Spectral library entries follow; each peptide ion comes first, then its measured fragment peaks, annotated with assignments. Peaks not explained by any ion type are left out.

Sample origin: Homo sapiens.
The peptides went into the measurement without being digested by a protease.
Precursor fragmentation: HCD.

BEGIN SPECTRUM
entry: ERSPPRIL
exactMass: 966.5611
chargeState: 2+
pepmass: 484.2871
mass/charge, rel. int. %, annotation
132.103, 29.7, y1
245.186, 24.4, y2
269.123, 61.0, b2-NH3
286.153, 44.6, b2
298.201, 49.5, y5++
362.199, 97.2, b6++
373.184, 42.6, b3
401.291, 18.6, y3
411.257, 33.8, y7-NH3++
418.741, 33.0, b7++
419.769, 36.4, y7++
498.342, 43.5, y4
595.394, 92.0, y5
682.424, 100.0, y6
706.357, 71.7, b6-NH3
END SPECTRUM
Certainty: 0.99

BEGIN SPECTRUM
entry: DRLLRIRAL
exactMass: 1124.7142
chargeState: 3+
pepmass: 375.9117
mass/charge, rel. int. %, annotation
255.110, 42.3, b2-NH3
272.138, 77.7, b2
314.722, 33.0, y5++
327.706, 63.5, b5++
359.244, 56.3, y3
371.259, 90.0, y6++
385.222, 87.9, b3
427.801, 99.1, y7++
472.328, 82.1, y4
498.317, 100.0, b4
END SPECTRUM
Certainty: 0.99

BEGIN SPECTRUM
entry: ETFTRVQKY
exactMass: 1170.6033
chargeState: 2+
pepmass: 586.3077
mass/charge, rel. int. %, annotation
102.054, 45.8, a1
120.081, 100.0, F immonium
136.075, 77.4, Y immonium
203.102, 61.3, a2
213.086, 47.8, b2-H2O
231.096, 22.9, b2
293.152, 16.9, y2-NH3
310.174, 26.6, y2
360.152, 14.9, b3-H2O
617.309, 34.4, b5-H2O
635.316, 25.0, b5
734.391, 14.6, b6
794.456, 73.0, y6
862.449, 41.3, b7
941.516, 77.6, y7
1042.576, 29.1, y8
END SPECTRUM
Certainty: 0.99

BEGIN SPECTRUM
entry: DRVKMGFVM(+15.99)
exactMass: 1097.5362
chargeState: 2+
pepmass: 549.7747
mass/charge, rel. int. %, annotation
104.053, 25.7, M immonium
120.081, 55.9, F immonium
166.053, 100.0, y1
201.124, 28.2, y2-CH4SO
255.109, 26.2, b2-NH3
265.123, 29.3, y2
272.138, 18.3, b2
371.206, 12.2, b3
417.717, 16.4, b7++
499.301, 28.9, b4
687.367, 34.9, b6
806.434, 75.5, a7
834.434, 46.5, b7
933.487, 11.3, b8
END SPECTRUM
Certainty: 0.99